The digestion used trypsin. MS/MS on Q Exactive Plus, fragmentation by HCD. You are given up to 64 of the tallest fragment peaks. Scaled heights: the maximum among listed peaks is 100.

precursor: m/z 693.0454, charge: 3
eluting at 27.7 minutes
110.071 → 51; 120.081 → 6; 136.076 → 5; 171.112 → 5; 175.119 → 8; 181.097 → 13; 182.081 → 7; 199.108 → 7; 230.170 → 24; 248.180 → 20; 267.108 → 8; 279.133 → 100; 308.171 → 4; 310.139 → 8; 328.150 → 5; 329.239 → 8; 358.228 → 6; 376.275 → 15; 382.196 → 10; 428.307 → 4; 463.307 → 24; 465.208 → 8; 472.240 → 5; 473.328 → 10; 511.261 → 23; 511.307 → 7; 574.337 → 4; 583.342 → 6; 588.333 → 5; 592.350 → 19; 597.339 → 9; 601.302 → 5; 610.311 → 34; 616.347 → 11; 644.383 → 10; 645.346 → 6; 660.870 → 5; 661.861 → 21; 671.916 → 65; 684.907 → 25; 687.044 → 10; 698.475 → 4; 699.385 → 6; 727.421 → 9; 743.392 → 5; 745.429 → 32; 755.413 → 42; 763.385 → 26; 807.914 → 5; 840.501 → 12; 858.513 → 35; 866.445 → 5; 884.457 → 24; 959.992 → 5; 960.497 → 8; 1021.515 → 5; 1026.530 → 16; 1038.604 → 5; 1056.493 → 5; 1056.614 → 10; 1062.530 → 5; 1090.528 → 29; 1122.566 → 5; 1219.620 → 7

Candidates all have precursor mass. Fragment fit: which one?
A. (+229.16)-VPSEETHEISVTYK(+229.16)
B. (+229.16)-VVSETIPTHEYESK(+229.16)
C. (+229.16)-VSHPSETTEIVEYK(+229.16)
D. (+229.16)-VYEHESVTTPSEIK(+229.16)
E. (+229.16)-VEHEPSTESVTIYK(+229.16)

B fits best.

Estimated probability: 0.99
Annotated peaks:
- y1, 376.28
- y2, 463.31
- y3, 592.35
- y4, 755.41
- y5, 884.46
- y6, 1021.52
- y6++, 511.26
- y7, 1122.57
- y8, 1219.62
- y8++, 610.31
- b1, 329.24
- b2, 428.31
- b4, 644.38
- b5, 745.43
- b6, 858.51
- b8, 1056.61
- b9++, 597.34
- b10++, 661.86
- b11++, 743.39
- b12++, 807.91
- y3-H2O, 574.34
- y5-H2O, 866.45
- y8-H2O++, 601.30
- b5-H2O, 727.42
- b6-H2O, 840.50
- b8-H2O, 1038.60
- b9-H2O++, 588.33
- parent-H2O+++, 687.04
- internal PT-CO, 171.11
- internal PT-H2O, 181.10
- internal PT, 199.11
- internal HE, 267.11
- internal PTHE, 465.21
- immonium H, 110.07
- immonium Y, 136.08
- whole tag, 230.17